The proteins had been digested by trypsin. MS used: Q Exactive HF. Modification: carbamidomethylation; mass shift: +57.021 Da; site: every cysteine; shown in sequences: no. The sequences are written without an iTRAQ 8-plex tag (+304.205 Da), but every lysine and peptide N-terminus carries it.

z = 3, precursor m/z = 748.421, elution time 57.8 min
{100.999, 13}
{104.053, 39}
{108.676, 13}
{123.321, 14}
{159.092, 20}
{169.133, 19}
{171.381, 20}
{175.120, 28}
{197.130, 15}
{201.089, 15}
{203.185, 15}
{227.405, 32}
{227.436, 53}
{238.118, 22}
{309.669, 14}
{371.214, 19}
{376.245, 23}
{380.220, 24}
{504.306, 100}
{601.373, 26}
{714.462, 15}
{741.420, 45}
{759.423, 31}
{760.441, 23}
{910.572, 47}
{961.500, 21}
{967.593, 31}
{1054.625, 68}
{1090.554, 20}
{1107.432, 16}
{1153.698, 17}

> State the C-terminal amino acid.
Arginine [R].

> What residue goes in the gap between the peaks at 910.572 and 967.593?
Observed 57.021, residue mass 57.021, matched to glycine (G).

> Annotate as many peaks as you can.
imm M (104.053), PV-CO internal (169.133), y(1) (175.120), PV internal (197.130), b(1) (376.245), b(2) (504.306), b(3) (601.373), y(6) (714.462), b(5)-H2O (741.420), b(5) (759.423), y(8) (910.572), b(7) (961.500), y(9) (967.593), y(10) (1054.625), b(8) (1090.554), y(11) (1153.698)

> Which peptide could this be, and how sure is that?
AQPASMAEVSGPVLAELLR
Chance of being right: 0.90

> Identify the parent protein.
Cullin associated and neddylation dissociated 2 (putative) (CAND2, A0A452F2H5), residues 746 to 764 (shared; other genes: 3).

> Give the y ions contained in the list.
y1, y6, y8, y9, y10 and y11.

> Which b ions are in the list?
b1, b2, b3, b5, b7 and b8.